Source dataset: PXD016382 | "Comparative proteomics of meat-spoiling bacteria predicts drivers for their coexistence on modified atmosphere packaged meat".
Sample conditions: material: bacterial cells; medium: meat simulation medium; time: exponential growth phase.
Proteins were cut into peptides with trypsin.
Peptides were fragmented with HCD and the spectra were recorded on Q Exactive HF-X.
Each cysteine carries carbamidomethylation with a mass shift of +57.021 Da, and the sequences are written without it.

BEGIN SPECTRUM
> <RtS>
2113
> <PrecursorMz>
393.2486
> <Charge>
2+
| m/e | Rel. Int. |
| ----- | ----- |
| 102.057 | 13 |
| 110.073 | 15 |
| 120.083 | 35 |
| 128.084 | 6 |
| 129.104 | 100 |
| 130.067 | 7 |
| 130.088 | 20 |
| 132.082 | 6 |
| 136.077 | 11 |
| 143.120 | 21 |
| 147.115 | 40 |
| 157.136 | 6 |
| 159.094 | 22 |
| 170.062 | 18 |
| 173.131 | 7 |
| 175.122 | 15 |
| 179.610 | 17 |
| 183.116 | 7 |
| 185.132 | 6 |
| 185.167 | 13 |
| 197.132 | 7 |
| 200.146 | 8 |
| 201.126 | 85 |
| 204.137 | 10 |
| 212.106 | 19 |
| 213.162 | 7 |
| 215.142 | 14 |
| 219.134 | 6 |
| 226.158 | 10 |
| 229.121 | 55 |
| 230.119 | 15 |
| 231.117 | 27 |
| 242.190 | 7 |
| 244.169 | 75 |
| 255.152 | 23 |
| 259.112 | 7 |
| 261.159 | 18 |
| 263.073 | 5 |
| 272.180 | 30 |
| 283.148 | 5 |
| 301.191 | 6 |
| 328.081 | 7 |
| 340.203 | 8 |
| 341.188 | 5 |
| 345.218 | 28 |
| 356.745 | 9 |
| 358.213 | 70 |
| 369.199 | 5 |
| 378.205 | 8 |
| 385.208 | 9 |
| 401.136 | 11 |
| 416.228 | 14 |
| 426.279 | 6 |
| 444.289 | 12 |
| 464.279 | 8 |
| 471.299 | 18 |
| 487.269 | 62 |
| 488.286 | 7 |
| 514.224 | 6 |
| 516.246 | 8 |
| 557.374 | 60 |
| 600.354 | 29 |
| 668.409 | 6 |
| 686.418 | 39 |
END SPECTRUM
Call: VEIVTPK - confident, 99%
PTMs: none; Calculated mass: 784.4695 Da; Mass error: +16.8 ppm; Matched intensity: 44%; Cleavages seen: 6 of 6; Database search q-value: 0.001; Source protein: DUF1002 domain-containing protein (RAK27_13535, A0AAW9JYH9); Residues the ladder does not order: none
Fragment assignments: {"imm E": 102.057, "y1-H2O": 129.104, "y1-NH3": 130.088, "y1": 147.115, "a2": 201.126, "y2-H2O": 226.158, "b2": 229.121, "y2": 244.169, "y3": 345.218, "y4-H2O": 426.279, "y4": 444.289, "y5": 557.374, "y6-H2O": 668.409, "y6": 686.418}